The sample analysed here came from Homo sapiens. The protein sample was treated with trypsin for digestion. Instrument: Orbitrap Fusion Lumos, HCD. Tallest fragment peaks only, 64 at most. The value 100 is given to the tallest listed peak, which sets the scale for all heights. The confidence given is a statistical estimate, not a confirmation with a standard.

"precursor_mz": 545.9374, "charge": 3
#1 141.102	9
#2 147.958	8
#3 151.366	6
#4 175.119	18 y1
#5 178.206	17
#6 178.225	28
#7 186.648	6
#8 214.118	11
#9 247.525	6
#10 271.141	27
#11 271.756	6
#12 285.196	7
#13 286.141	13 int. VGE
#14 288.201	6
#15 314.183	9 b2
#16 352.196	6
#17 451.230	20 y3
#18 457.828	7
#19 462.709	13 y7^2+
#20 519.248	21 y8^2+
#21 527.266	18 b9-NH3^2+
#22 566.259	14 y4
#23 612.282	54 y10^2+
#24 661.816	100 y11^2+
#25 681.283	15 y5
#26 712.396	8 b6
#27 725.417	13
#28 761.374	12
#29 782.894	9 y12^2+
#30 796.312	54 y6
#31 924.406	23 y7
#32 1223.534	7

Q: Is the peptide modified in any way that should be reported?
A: Yes, it carries a diglycine remnant of ubiquitin on K2.

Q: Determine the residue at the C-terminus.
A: Arginine (R)

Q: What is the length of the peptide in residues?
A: Length: 13 residues.

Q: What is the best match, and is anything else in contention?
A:
#1 AK(gg)VGELKDDDFER | secure

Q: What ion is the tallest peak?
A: The peak at m/z 661.816 is assigned to y11^2+, which represents the last 11 residues (VGELKDDDFER), charge 2+.

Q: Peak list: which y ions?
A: y1, y3, y4, y5, y6, y7, y8, y10, y11 and y12.

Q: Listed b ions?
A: b2 and b6.

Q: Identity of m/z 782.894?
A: The peak at m/z 782.894 comes from y12^2+, that is, the last 12 residues (KVGELKDDDFER), charge 2+.